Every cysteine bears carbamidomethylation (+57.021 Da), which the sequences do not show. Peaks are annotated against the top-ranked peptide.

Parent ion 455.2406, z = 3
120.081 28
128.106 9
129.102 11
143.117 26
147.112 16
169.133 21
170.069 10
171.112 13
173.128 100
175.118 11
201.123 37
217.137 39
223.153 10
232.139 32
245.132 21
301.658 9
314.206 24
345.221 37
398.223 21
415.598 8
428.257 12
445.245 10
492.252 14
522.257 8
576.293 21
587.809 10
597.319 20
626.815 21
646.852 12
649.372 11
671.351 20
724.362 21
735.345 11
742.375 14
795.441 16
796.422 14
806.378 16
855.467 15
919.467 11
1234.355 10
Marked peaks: 175.118 y1 | 232.139 y2 | 345.221 y3 | 492.252 y4 | 735.345 y6 | 806.378 y7 | 919.467 y8 | 201.123 b2 | 314.206 b3 | 445.245 b4 | 428.257 y4-CH4SO | 742.375 y7-CH4SO | 855.467 y8-CH4SO | 173.128 a2
Shortlist: {"TVLMLADQM[Oxidation]IGR": 0.99}
Formula: C57H102N16O18S2
Bonds covered: 9 of 11
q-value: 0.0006
Protein's organism: Caenorhabditis elegans
Stretches of unproven order: T1-V2, D7-Q8

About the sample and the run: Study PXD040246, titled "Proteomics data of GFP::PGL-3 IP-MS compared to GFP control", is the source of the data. Species of origin: Caenorhabditis elegans. The sample: material: embryos; treatment: heat stress (26 °C); extract: GFP-Trap immunoprecipitation. Digestion was done with trypsin. Acquisition details: instrument Orbitrap Exploris 480, fragmentation HCD.